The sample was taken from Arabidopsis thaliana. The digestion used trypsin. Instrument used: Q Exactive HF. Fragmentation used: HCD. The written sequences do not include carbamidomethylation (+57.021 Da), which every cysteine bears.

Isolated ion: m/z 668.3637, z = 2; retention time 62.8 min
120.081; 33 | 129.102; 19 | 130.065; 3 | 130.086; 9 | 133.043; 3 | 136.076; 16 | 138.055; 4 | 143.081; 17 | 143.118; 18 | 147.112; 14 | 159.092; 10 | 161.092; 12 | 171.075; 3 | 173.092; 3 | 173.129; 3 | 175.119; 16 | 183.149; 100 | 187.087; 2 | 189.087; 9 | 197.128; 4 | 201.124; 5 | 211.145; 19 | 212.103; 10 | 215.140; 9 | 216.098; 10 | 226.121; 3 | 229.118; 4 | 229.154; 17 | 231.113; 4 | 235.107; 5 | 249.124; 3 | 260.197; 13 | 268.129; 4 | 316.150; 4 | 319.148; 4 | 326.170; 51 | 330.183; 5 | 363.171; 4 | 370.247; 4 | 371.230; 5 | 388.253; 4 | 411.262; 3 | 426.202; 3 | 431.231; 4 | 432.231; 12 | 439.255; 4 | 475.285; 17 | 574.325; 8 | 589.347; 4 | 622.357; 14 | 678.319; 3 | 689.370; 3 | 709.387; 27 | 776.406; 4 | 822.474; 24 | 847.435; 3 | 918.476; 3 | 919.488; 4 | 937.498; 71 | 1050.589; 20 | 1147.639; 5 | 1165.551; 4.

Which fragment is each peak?
y1 147.112, y2 260.197, y3 388.253, y4 475.285, y5 622.357, y6 709.387, y7 822.474, y8 937.498, y9 1050.589, y10 1147.639, y10 2+ 574.325, b2 189.087, y1-H2O 129.102, y1-NH3 130.086, y3-H2O 370.247, y3-NH3 371.230, y8-H2O 919.488, b2-H2O 171.075, b3-H2O 268.129, a2 161.092, internal-LS-CO 173.129, internal-PI-CO 183.149, internal-LS 201.124, internal-PI 211.145, internal-SQ 216.098, internal-ID 229.118, internal-SF 235.107, internal-DLS 316.150, internal-PID 326.170, internal-PIDL 439.255, F immonium 120.081

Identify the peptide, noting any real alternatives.
STPIDLSFSQIK [firm, 99%]